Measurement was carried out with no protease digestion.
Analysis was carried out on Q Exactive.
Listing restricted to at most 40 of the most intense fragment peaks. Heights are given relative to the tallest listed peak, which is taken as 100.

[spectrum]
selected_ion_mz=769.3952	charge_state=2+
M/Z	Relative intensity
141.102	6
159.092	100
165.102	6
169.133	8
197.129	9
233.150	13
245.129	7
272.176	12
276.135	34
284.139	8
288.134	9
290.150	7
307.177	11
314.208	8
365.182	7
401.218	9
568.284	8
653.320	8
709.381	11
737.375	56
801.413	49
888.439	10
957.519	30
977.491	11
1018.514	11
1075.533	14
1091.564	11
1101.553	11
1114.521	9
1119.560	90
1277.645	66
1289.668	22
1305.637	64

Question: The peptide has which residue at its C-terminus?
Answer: Threonine, T.

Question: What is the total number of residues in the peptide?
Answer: Residue count: 13.

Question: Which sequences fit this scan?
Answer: AAFQYRPPSTWLT, confident

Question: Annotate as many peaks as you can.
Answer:
mz,ion
159.09,imm. W
233.15,y2
276.14,int(FQ)
288.13,int(TW)
290.15,b3
401.22,y3-18
653.32,b11^2
709.38,a6
737.38,b6
801.41,y7
957.52,y8
1018.51,b9
1091.56,a10
1101.55,b10-18
1119.56,b10
1277.65,a11
1305.64,b11

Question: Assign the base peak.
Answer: mz=159.092; ion=imm. W; description=the immonium ion of tryptophan

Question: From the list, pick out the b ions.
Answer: b3, b6, b9, b10 and b11.

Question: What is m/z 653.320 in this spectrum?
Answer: Identity of m/z 653.320: b11^2 - the first 11 residues (AAFQYRPPSTW), charge 2+.